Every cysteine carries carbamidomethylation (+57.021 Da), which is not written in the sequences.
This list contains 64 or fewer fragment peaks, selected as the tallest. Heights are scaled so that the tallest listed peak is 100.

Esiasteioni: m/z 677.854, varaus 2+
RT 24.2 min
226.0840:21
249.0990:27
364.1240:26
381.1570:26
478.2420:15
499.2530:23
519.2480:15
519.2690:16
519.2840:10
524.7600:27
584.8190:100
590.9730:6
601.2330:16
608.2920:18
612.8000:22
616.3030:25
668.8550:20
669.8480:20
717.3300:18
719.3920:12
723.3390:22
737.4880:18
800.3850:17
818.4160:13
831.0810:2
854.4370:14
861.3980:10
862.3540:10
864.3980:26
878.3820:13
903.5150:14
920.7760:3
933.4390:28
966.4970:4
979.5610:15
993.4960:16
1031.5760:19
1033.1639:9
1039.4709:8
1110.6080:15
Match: DAHGALASLN[Deamidated]SVAK
Reliability: probable, 85%
Runners-up: anything else, outside chance, 15%
Formula: C57H95N17O21
Backbone bonds with an ion: 7 of 13
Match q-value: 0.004
Labelled peaks: b4 381.16 | y5 519.28 | y12(2+) 584.82 | prec-18(2+) 668.86 | y7 719.39 | b8 723.34 | b9-18 818.42 | y9 903.52 | b10-18 933.44 | y11 1031.58

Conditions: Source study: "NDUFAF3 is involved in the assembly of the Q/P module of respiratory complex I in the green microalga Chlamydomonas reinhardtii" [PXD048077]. The sample derives from Chlamydomonas reinhardtii. Experimental condition: material: purified mitochondria; extract: immunoprecipitation eluate. Proteolysis: trypsin. For these measurements the instrument was Q Exactive.